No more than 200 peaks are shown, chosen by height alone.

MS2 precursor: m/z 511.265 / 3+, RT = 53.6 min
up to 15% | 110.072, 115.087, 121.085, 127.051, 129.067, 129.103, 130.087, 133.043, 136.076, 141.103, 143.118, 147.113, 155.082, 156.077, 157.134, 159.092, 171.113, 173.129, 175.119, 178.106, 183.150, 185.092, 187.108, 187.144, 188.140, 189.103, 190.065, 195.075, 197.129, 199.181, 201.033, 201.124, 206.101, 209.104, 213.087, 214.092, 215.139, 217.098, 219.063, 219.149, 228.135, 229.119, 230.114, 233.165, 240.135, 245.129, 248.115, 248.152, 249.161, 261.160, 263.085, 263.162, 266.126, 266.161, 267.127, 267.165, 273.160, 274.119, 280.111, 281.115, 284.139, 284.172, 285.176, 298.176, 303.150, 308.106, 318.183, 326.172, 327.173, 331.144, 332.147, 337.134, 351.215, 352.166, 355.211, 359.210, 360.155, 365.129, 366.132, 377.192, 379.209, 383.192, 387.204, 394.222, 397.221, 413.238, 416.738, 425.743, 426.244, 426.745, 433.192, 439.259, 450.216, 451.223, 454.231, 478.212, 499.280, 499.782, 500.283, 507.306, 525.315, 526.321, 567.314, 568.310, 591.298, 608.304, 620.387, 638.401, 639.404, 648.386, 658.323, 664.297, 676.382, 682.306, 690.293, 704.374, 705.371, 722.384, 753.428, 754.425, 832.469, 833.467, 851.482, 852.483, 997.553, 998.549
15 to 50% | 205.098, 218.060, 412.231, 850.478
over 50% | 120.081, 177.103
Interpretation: GFLGC[Carbamidomethyl]FPDIIGAHK (confidence 0.99)
Modified residues: carbamidomethylation on C5
Chemical formula: C71H106N18O18S
Monoisotopic mass: 1530.7653 Da
Share of listed intensity explained: 85%
Bond coverage: 11 of 13
Protein match: Sorting nexin-9 (Snx9, Q91VH2)
Peak labels: immonium H (110.07), immonium F (120.08), immonium F isotope (121.09), int. GA (129.07), y1-H2O (129.10), y1-NH3 (130.09), immonium C(cam) (133.04), int. LG-CO (143.12), y1 (147.11), int. LG (171.11), a2 (177.10), a2 isotope (178.11), int. PD-CO (185.09), int. GC[Carbamidomethyl]-CO (190.07), int. DI-CO (201.12), b2 (205.10), b2 isotope (206.10), int. AH (209.10), int. PD (213.09), int. PD isotope (214.09), int. GC[Carbamidomethyl] (218.06), int. GC[Carbamidomethyl] isotope (219.06), int. DI (229.12), int. FL-CO (233.17), int. FP (245.13), int. FL (261.16), y5++ (263.16), int. GAH (266.13), y2-H2O (266.16), int. GAH isotope (267.13), y2-H2O isotope (267.17), int. C[Carbamidomethyl]F-CO (280.11), int. C[Carbamidomethyl]F-CO isotope (281.12), y2 (284.17), y2 isotope (285.18), int. C[Carbamidomethyl]F (308.11), b3 (318.18), int. PDI (326.17), int. PDI isotope (327.17), int. LGC[Carbamidomethyl] (331.14), int. LGC[Carbamidomethyl] isotope (332.15), y3 (355.21), int. FPD (360.16), int. GC[Carbamidomethyl]F (365.13), int. GC[Carbamidomethyl]F isotope (366.13), int. IGAH (379.21), y4-H2O (394.22), y4 (412.23), y4 isotope (413.24), y8-H2O++ (416.74), y8++ (425.74), y8++ isotope (426.24), y8++ 2nd isotope (426.75), int. PDII (439.26), int. FLGC[Carbamidomethyl] (478.21), y9++ (499.28), y9++ isotope (499.78), y9++ 2nd isotope (500.28), y5 (525.32), y5 isotope (526.32), int. PDIIGA (567.31), y6 (638.40), y6 isotope (639.40), b6-H2O (664.30), b6 (682.31), y7 (753.43), y7 isotope (754.43), y8-H2O (832.47), y8-H2O isotope (833.47), y8 (850.48), y8 isotope (851.48), y8 2nd isotope (852.48), y9 (997.55), y9 isotope (998.55)

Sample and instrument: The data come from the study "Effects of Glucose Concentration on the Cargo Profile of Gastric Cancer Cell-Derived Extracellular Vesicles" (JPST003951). The sample was prepared from Mus musculus. Peptides were produced with trypsin as the protease. The experiment used Q Exactive as its mass spectrometer.